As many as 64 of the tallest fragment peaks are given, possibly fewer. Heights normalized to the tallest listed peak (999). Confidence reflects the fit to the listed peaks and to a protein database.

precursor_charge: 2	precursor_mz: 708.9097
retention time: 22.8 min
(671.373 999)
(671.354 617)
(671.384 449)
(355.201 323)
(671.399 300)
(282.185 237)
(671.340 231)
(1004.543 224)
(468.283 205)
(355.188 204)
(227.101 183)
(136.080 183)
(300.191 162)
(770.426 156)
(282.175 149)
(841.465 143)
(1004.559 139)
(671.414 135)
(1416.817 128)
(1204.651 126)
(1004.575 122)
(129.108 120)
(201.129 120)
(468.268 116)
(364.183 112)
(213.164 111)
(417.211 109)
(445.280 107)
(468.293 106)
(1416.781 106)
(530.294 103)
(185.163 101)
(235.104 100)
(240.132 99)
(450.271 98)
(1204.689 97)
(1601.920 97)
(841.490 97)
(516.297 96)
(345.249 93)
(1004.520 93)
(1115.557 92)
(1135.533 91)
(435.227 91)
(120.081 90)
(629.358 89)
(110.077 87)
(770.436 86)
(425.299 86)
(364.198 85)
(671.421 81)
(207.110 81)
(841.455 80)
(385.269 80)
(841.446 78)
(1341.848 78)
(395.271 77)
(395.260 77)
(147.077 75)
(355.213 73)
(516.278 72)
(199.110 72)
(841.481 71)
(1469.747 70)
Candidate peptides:
1. LVSIYAVPEKIGQ (prob. 99%)
Modified residues: none
Elemental formula: C66H109N15O19
Calculated monoisotopic mass: 1415.8024 Da
Error: +1.7 ppm
Intensity explained: 34%
Protein: Leucyl-cystinyl aminopeptidase (LNPEP, Q9UIQ6)
Residues: 377-389
Identified fragments:
147.077: y1
445.280: y4
671.373: y6
770.436: y7
841.481: y8
1004.543: y9
1204.651: y11
213.164: b2
300.191: b3
282.185: b3-H2O
395.260: b4-H2O
629.358: b6-H2O
185.163: a2
1416.817: precursor
355.201: int. PEK
435.227: int. SIYA
468.283: int. PEKI

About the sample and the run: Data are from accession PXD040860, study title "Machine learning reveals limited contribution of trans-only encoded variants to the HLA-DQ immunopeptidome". Organism(s): Homo sapiens. Sample details: run type: fraction series; strain: IHW09072; material: HLA-homozygous B lymphoblastoid cells; medium: RPMI with 15% fetal bovine serum and sodium pyruvate; extract: HLA-DQ-bound peptides (SPVL3 antibody affinity eluate); fraction: RP-HPLC fraction 22. No protease digestion was performed before the peptides were measured. Spectra from TripleTOF 5600.